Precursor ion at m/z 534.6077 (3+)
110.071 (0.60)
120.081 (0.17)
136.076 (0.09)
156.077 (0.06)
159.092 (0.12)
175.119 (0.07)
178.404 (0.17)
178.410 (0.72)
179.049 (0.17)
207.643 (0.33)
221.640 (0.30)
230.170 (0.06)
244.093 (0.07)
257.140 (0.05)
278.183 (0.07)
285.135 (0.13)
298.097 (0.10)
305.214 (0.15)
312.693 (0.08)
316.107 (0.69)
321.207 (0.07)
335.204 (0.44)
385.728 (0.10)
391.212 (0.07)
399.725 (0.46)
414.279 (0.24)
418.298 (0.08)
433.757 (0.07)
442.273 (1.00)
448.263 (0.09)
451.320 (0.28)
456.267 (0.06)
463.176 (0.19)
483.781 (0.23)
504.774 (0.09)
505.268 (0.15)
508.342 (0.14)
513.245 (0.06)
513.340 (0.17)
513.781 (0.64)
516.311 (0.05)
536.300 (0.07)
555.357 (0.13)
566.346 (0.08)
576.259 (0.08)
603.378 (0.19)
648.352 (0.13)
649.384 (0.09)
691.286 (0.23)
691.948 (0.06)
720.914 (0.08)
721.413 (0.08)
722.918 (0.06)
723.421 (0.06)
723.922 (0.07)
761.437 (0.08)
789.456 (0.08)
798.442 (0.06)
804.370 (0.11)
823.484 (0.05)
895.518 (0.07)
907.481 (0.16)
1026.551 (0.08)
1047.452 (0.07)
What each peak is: y1 +C[Carbamidomethyl] at 179.049, y2 +H at 316.107, y3 +F at 463.176, y4 +L at 576.259, y5 +D at 691.286, y6 +I at 804.370, y8 +NE at 1047.452, b1 +[TMTpro]-H at 442.273, b1²⁺ at 221.640, b2 +L at 555.357, b2²⁺ at 278.183, b3²⁺ +N at 335.204, b4 +E at 798.442, b4²⁺ at 399.725, b5²⁺ +I at 456.267, b6 +D at 1026.551, b6²⁺ at 513.781, y2-H2O at 298.097, b4-NH3²⁺ at 391.212, b6-H2O²⁺ at 504.774, b6-NH3²⁺ at 505.268, a1 at 414.279, internal NE at 244.093, internal FH-CO at 257.140, internal FH at 285.135, internal DLFH at 513.245, Imm-H at 110.071, Imm-F at 120.081, tag ion at 305.214
Candidate: [TMTpro]-HLNEIDLFHC[Carbamidomethyl]
Est. probability: 0.99
Mods: a TMTpro tag on the N-terminus and carbamidomethylation on C10
Formula: C65[13C]7H109N17[15N]2O20S
Calculated monoisotopic mass: 1600.7993 Da
Mass error: +1.3 ppm
Explained intensity: 60%
Cleavages seen: 9 of 9
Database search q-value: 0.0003
Source protein: Prostaglandin E synthase 3 (PTGES3, Q15185)
Protein positions: 49-58
Protein's organism: Homo sapiens
Precursor neutral mass: 1600.801 Da
Termini: one end was not made by the enzyme

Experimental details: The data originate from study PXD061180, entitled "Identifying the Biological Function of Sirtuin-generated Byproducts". The sample under study is from Homo sapiens. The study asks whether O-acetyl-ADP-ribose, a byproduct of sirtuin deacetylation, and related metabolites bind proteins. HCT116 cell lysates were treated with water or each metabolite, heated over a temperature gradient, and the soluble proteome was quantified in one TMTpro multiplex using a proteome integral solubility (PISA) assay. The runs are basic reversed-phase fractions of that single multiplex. Sample details: strain: HCT116; material: cell lysate; extract: soluble fraction after 48-58 °C heat gradient; multiplexed treatments: water control, O-acetyl-ADP-ribose, ADP-ribose, nicotinamide, NAD, AMP (1 mM each). enzyme=trypsin. Data were collected with HCD fragmentation on Orbitrap Fusion Lumos.